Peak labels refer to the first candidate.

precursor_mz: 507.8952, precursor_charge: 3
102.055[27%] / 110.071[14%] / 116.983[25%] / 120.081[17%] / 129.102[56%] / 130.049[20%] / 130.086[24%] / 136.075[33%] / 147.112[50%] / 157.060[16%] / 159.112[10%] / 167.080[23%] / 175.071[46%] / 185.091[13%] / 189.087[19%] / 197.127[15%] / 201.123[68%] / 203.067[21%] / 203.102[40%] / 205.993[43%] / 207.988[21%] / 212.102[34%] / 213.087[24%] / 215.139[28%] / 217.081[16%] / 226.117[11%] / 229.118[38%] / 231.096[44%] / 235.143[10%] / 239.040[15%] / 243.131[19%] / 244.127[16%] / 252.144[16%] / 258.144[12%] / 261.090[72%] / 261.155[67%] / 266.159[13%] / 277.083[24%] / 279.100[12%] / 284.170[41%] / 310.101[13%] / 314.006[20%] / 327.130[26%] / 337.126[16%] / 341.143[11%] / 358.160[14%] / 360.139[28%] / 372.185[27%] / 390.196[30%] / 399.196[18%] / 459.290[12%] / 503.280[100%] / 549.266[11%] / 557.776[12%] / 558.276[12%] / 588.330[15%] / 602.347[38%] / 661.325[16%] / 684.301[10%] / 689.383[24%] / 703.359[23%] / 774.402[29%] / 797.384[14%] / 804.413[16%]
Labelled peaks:
102.06 immonium E
129.10 y1-H2O
130.09 y1-NH3
147.11 y1
203.10 a2
213.09 b2-H2O
231.10 b2
244.13 y2-NH3
252.14 y4 2+
261.16 y2
327.13 int(PND)
360.14 b3
372.19 y3-H2O
390.20 y3
503.28 y4
602.35 y5
689.38 y6
804.41 y7
Possible peptides:
* TEEM(ox)PNDSVLENK, confident
Chemical formula: C61H100N16O27S
Precursor mass error: -1.8 ppm
Matched intensity: 40%
Bond coverage: 9 of 12
Source protein: Nuclear autoantigenic sperm protein (NASP, P49321)
Position in protein: 490-502
Protein's organism: Homo sapiens
Order taken from the database: T1-E2, M4-N6

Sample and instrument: The sample was sourced from Homo sapiens. Enzymatic digestion was performed using trypsin. Fragmentation mode: HCD.